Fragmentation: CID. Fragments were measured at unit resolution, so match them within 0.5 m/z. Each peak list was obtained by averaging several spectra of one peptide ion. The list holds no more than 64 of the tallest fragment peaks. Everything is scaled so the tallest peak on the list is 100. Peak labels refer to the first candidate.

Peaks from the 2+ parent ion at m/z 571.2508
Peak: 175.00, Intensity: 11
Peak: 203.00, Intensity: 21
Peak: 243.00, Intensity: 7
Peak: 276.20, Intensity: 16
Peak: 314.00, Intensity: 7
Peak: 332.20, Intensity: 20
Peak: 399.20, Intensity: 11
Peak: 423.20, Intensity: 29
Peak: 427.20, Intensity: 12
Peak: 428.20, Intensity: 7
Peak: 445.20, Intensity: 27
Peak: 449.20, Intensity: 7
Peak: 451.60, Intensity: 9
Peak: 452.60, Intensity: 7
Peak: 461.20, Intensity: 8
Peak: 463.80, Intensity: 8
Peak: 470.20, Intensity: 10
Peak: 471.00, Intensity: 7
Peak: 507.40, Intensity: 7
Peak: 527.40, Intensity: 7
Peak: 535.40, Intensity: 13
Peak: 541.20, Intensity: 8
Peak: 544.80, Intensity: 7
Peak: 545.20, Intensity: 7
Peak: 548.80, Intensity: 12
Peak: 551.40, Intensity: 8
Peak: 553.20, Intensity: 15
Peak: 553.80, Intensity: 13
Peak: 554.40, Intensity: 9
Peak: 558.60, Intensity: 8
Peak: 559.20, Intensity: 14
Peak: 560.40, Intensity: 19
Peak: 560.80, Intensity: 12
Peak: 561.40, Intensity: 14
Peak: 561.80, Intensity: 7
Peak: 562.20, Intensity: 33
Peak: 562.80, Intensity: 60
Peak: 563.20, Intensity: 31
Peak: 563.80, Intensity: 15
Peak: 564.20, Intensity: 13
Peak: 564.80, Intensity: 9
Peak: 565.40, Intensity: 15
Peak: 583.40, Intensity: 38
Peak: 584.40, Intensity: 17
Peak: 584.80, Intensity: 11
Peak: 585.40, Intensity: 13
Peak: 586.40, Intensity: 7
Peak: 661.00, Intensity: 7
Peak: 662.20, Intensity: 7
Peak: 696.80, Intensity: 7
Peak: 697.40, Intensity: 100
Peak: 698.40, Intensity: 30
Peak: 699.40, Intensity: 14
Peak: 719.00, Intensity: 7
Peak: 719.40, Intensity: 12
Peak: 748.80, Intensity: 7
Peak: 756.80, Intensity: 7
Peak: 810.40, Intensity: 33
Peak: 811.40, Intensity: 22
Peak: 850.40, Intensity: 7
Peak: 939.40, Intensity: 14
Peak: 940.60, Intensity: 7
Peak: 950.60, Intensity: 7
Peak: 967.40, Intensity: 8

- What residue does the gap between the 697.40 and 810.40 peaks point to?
  The observed gap, 113.00, agrees with the residue mass of leucine or isoleucine (L/I), 113.08.

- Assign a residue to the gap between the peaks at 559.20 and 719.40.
  The gap comes to 160.20. The residue that fits is cysteine (C) with carbamidomethylation, residue mass 160.03.

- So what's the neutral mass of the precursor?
  Take the m/z, subtract 1.00728, multiply what remains by 2, and you get 1140.487 Da.

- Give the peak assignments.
  697.40 (y_5) | 583.40 (y_4) | 810.40 (y_6) | 562.20 (prec-H2O^2) | 698.40 (y_5+i) | 423.20 (y_3) | 445.20 (b_4) | 811.40 (y_6+i) | 203.00 (b_2) | 332.20 (b_3) | 584.40 (y_4+i) | 276.20 (y_2) | 559.20 (b_5) | 939.40 (y_7) | 719.40 (b_6) | 427.20 (b_4-H2O) | 175.00 (a_2 or y_1) | 470.20 (y_7^2) | 541.20 (b_5-H2O) | 967.40 (b_8) | 940.60 (y_7+i) | 314.00 (b_3-H2O)

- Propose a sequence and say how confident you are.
  SDELNC[+57.0215]FTR - near certain, 99%

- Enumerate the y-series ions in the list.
  y2, y3, y4, y5, y6 and y7.

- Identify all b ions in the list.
  b2, b3, b4, b5, b6 and b8.

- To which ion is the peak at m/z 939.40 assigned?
  The annotation at m/z 939.40 is y_7, which stands for the last 7 residues (ELNCFTR), charge 1+.